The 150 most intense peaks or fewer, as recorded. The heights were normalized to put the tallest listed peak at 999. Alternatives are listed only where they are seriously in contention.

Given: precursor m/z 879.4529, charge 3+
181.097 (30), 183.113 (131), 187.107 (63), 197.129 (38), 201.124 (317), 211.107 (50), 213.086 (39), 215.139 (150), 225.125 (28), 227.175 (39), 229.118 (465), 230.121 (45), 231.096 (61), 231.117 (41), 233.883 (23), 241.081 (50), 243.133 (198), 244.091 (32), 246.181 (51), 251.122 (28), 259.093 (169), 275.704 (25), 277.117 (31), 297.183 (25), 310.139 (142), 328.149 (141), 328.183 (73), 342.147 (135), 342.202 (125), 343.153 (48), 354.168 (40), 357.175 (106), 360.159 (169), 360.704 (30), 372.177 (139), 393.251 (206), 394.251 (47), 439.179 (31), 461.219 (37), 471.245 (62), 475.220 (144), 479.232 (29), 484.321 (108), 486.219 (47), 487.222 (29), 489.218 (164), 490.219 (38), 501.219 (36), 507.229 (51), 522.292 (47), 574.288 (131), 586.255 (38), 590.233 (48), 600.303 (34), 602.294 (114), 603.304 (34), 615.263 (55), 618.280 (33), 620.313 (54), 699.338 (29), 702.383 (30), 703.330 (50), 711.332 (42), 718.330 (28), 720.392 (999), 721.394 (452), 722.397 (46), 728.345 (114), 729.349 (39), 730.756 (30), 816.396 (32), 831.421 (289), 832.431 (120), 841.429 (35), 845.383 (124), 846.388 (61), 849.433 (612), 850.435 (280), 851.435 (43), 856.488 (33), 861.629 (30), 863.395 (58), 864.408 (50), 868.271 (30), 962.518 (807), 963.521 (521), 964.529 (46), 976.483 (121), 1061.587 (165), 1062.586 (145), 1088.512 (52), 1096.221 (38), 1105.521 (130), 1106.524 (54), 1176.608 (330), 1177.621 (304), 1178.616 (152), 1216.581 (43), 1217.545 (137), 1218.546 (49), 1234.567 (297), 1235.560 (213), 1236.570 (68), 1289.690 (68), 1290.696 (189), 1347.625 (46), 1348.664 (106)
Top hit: EVMFLNELEEILDVIEPTEFVK
Chance of being right: 0.99
Modifications: none; Monoisotopic mass: 2635.3343 Da; Explained intensity: 85%; Cleavages seen: 17 of 21; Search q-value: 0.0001; Measured neutral mass: 2635.337 Da; Order not shown by the fragments: E1-V2, N6-E7, P17-T18, V21-K22
Matched peaks:
197.129  y3++
201.124  a2
211.107  b2-H2O
213.086  internal-TE-H2O
215.139  internal-EL-CO
225.125  internal-EL-H2O
227.175  internal-IL
229.118  b2
230.121  b2 13C
231.096  internal-TE
231.117  internal-VM
241.081  internal-EE-H2O
243.133  internal-EL
244.091  internal-NE
246.181  y2
259.093  internal-EE
277.117  internal-EF
310.139  internal-EPT-H2O
328.149  internal-EPT
342.147  b3-H2O
342.202  internal-ILD
343.153  b3-H2O 13C
354.168  internal-ELE-H2O
357.175  internal-LNE
360.159  b3
360.704  y6++
372.177  internal-ELE
393.251  y3
394.251  y3 13C
471.245  internal-EILD
475.220  internal-PTEF
479.232  a4
486.219  internal-NELE
487.222  internal-NELE 13C
489.218  b4-H2O
490.219  b4-H2O 13C
501.219  internal-ELEE
507.229  b4
522.292  y4
574.288  internal-PTEFV
602.294  b5-H2O
620.313  b5
702.383  y6-H2O
720.392  y6
721.394  y6 13C
722.397  y6 13C2
831.421  y7-H2O
832.431  y7-H2O 13C
845.383  b7-H2O
846.388  b7-H2O 13C
849.433  y7
850.435  y7 13C
851.435  y7 13C2
863.395  b7
962.518  y8
963.521  y8 13C
964.529  y8 13C2
976.483  b8
1061.587  y9
1062.586  y9 13C
1105.521  b9
1106.524  b9 13C
1176.608  y10
1177.621  y10 13C
1178.616  y10 13C2
1217.545  b10-NH3
1218.546  b10-NH3 13C
1234.567  b10
1235.560  b10 13C
1236.570  b10 13C2
1289.690  y11

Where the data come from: Origin (species): Trichoplax sp. H2. Sample conditions: material: whole animals. Protein cleavage by trypsin. Mass spectrometer Q Exactive, fragmentation HCD.